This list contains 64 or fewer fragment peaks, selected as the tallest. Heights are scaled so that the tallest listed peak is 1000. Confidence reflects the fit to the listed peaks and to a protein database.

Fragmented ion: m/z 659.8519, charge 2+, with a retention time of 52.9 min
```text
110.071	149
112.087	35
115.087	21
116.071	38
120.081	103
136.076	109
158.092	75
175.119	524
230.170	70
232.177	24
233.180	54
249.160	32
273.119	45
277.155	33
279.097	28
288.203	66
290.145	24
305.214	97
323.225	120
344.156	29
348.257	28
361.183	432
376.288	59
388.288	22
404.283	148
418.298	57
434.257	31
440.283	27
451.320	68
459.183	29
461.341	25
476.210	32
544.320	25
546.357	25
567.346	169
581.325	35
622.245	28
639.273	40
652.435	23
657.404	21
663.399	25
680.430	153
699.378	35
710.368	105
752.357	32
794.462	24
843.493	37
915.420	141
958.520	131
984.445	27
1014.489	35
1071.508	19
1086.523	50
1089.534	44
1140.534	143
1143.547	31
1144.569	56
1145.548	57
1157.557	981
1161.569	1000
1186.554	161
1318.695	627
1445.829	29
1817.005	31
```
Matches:
1. [+304.2071]-VYIYDADR 0.99
Mods: a TMTpro tag on the N-terminus
Molecular formula: C54[13C]7H92N12[15N]2O18
Calculated monoisotopic mass: 1317.6890 Da
Cleavages seen: 7 of 7
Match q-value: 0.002
From protein: Glutamate receptor 1 (Gria1, P19490)
Taxon: Rattus norvegicus
Measured neutral mass: 1317.689 Da
Stretches of unproven order: none
Fragment assignments: 175.119 y1 +R; 290.145 y2 +D; 361.183 y3 +A; 476.210 y4 +D; 639.273 y5 +Y; 752.357 y6 +I; 915.420 y7 +Y; 404.283 b1 +[+304.2071]-V; 567.346 b2 +Y; 680.430 b3 +I; 843.493 b4 +Y; 958.520 b5 +D; 158.092 y1-NH3; 273.119 y2-NH3; 344.156 y3-NH3; 459.183 y4-NH3; 622.245 y5-NH3; 376.288 a1; 652.435 a3; 1318.695 p; 112.087 immonium R-NH3; 136.076 immonium Y; 305.214 intact tag

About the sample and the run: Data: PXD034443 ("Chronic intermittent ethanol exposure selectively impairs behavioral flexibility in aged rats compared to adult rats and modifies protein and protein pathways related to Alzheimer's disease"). Sampled organism(s): Rattus norvegicus. Sample conditions: material: hippocampus; time: aged (70 weeks old at start); tmt mix: ethanol gavage and water gavage rats; fraction: 23. Proteins were digested with trypsin. Mass spectrometer: Q Exactive HF.